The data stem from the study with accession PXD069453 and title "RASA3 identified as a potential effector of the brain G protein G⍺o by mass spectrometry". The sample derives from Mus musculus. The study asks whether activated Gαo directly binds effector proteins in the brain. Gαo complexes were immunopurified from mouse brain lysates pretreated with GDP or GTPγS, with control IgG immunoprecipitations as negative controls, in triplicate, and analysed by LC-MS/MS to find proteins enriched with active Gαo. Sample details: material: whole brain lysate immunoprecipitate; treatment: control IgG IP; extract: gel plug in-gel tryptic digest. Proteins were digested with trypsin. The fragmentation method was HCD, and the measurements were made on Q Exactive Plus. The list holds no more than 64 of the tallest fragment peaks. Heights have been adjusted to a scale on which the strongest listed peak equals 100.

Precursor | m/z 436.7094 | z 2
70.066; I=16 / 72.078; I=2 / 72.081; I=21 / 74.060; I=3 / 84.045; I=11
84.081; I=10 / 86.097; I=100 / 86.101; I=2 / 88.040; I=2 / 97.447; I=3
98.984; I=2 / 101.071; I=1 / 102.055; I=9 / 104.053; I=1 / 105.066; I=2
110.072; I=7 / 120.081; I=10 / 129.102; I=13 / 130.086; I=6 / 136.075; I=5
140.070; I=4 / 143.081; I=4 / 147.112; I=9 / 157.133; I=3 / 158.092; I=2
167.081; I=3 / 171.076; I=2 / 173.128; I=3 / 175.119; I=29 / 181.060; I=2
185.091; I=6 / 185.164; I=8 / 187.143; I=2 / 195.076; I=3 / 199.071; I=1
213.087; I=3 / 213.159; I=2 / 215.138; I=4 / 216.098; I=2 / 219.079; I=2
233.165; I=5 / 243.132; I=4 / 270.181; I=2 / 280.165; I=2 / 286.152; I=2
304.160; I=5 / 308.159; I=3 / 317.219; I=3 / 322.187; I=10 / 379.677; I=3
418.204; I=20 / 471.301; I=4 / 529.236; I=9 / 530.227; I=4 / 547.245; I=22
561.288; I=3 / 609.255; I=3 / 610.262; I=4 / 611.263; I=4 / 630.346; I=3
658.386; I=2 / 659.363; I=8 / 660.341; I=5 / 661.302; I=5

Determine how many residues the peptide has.
7 amino acid residues.

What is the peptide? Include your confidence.
[-17.0265]-QTLENER
ID confidence: 0.98

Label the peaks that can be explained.
| m/z | ion |
|---|---|
| 74.060 | imm(T) |
| 84.045 | a1 |
| 86.097 | imm(L/I) |
| 101.071 | imm(Q) |
| 102.055 | imm(E) |
| 158.092 | y1-NH3 |
| 175.119 | y1 |
| 185.091 | a2 |
| 187.143 | int(TL-CO) |
| 195.076 | b2-H2O |
| 213.087 | b2 |
| 215.138 | int(TL) |
| 243.132 | int(LE) |
| 286.152 | y2-H2O |
| 304.160 | y2 |
| 308.159 | b3-H2O |
| 418.204 | y3 |
| 529.236 | y4-H2O |
| 547.245 | y4 |

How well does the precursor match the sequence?
The calculated value is m/z 436.7091, and the resulting error is +0.8 ppm.

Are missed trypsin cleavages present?
None.

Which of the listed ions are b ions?
b2.

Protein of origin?
Myosin-9 (Myh9, Q8VDD5), residues 1220 to 1226.